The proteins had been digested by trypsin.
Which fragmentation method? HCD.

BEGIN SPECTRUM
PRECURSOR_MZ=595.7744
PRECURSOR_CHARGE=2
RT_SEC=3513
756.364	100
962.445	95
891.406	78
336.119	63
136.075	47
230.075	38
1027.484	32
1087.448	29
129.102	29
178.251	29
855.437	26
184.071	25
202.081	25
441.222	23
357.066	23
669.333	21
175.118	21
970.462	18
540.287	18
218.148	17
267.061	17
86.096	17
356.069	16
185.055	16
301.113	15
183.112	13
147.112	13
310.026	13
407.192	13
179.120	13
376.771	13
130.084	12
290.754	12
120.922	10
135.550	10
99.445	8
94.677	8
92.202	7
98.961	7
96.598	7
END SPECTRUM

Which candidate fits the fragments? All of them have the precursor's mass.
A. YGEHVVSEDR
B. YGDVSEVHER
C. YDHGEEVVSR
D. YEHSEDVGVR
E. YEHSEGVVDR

B.

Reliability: secure, 99%
Peak assignments: Imm-Y = 136.075, y1 = 175.118, b3 = 336.119, y3 = 441.222, y4 = 540.287, y5 = 669.333, y6 = 756.364, y7 = 855.437, y8 = 970.462, y9 = 1027.484